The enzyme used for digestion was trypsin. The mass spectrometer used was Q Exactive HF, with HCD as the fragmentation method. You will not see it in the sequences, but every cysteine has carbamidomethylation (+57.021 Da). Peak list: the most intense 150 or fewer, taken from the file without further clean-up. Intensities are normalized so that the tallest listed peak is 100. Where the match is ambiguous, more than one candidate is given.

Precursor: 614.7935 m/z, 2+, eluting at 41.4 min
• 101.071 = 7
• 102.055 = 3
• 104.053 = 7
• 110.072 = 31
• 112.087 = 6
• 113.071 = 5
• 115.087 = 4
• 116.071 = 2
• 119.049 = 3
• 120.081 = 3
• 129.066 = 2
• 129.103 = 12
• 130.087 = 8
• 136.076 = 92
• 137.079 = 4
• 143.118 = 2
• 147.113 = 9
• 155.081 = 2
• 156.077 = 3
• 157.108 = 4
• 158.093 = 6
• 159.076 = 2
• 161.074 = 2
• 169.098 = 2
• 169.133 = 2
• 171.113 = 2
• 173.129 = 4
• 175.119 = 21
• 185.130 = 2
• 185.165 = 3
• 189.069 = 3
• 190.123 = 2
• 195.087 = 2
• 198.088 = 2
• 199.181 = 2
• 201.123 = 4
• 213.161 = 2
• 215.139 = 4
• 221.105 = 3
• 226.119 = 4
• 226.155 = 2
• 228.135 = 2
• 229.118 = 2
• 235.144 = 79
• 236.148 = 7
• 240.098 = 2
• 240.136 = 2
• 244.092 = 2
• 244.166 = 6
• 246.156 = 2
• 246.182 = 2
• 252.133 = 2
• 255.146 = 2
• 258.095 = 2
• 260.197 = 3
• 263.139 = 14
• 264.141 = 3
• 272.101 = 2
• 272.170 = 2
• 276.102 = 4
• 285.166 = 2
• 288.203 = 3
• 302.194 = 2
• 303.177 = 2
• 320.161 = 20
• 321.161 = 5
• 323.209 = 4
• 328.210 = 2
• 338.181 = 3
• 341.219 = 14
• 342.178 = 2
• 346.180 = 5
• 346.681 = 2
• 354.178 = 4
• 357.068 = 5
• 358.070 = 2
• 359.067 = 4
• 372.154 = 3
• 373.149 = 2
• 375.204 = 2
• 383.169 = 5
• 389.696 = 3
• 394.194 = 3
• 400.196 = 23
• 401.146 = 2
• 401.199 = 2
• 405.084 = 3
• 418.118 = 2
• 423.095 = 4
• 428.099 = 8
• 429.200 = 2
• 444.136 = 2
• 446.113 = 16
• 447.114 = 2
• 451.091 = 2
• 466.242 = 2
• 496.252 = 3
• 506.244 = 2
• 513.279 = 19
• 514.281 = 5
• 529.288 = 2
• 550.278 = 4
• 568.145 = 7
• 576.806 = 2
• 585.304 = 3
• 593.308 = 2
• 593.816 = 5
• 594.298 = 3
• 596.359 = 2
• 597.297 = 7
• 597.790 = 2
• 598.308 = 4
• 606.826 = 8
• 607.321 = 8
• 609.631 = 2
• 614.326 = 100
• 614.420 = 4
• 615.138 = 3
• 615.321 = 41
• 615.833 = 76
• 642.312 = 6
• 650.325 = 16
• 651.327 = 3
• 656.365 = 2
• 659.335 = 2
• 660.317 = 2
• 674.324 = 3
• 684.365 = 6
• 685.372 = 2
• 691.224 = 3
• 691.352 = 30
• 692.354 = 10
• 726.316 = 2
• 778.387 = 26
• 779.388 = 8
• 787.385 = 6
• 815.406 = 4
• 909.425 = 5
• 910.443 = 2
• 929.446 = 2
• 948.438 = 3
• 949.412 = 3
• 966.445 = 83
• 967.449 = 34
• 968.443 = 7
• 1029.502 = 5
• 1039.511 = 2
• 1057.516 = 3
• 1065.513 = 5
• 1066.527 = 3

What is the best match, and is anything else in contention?
YVGMSPQQYR - 0.99

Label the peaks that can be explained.
imm(Q) at 101.071 | imm(M) at 104.053 | imm(R-NH3) at 112.087 | imm(Y) at 136.076 | imm(Y) isotope at 137.079 | y1-H2O+ at 157.108 | y1-NH3+ at 158.093 | internal GM-CO at 161.074 | y1+ at 175.119 | internal GM at 189.069 | internal PQ at 226.119 | a2+ at 235.144 | a2+ isotope at 236.148 | b2+ at 263.139 | b2+ isotope at 264.141 | internal GMS at 276.102 | b3+ at 320.161 | b3+ isotope at 321.161 | y2+ at 338.181 | y5++ at 346.180 | y5++ isotope at 346.681 | internal PQQ at 354.178 | y6++ at 389.696 | y3+ at 466.242 | y4+ at 594.298 | y5-NH3+ at 674.324 | y5+ at 691.352 | y5+ isotope at 692.354 | y6+ at 778.387 | y6+ isotope at 779.388 | y7+ at 909.425 | y8-H2O+ at 948.438 | y8-NH3+ at 949.412 | y8+ at 966.445 | y8+ isotope at 967.449 | y9+ at 1065.513

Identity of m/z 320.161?
m/z: 320.161 | Ion: b3+ | Description: the first 3 residues (YVG), charge 1+

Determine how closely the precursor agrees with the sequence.
That is an error of +1.5 ppm, since the calculated m/z is 614.7926.

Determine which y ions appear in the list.
y1, y2, y3, y4, y5, y6, y7, y8 and y9.